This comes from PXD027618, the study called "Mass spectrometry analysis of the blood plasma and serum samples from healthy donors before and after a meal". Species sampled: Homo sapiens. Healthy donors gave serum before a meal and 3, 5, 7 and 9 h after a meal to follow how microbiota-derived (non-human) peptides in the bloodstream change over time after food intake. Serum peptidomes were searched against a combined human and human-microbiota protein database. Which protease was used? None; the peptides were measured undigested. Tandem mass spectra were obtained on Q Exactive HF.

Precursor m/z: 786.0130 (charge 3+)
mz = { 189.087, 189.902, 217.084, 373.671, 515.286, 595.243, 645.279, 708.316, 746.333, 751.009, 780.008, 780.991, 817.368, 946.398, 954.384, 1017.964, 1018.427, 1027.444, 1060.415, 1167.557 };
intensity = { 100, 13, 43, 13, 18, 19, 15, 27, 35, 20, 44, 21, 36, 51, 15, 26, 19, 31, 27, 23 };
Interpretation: RMQNDTAENETTEKEEKSES
Assignment confidence: 90%
Formula: C91H150N28O43S | Calculated mass: 2355.0132 Da | Mass error: +1.7 ppm | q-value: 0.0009 | From protein: Caldesmon (CALD1, Q05682) | Protein positions: 136-155 | Measured neutral mass: 2355.017 Da
Assigned peaks: b8 (946.40), precursor-H2O^3 (780.01), y2-H2O (217.08), b7 (817.37), b6 (746.33), b9 (1060.42), y6 (708.32), b17^2 (1017.96), y10 (1167.56), b10^2 (595.24), internal KEEK (515.29), b5 (645.28), b6^2 (373.67)